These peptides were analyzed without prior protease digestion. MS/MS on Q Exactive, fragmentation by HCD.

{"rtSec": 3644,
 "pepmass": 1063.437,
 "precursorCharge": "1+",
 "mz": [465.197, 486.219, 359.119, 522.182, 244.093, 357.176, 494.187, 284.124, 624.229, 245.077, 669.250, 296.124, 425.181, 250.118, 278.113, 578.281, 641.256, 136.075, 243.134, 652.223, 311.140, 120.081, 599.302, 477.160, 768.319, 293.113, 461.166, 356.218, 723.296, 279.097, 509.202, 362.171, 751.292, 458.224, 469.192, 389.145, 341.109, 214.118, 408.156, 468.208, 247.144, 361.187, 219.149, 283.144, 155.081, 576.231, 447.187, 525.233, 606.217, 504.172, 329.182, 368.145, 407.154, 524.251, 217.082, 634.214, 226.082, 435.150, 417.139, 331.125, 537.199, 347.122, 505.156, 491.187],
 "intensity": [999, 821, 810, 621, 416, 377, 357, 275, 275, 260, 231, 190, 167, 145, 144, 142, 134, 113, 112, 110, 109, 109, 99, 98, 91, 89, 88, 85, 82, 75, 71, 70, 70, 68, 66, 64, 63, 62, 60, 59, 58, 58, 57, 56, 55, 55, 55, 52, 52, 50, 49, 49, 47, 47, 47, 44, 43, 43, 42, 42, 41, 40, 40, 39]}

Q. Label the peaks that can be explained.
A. y2 (296.12), b2 (245.08), b3 (359.12), b4 (522.18), b5 (669.25), b6 (768.32), y2-18 (278.11), y4-18 (524.25), y4-17 (525.23), b4-18 (504.17), b4-17 (505.16), b5-17 (652.22), b6-17 (751.29), a2 (217.08), a3 (331.13), a4 (494.19), a5 (641.26), internal FVN (361.19), internal ENY-18 (389.15), internal ENY (407.15), internal NYF (425.18), immonium F (120.08), immonium Y (136.08)

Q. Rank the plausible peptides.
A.
1. DENYFVNY (very high, 99%)

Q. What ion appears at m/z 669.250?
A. The annotation at m/z 669.250 is b5, which stands for the first 5 residues (DENYF), charge 1+.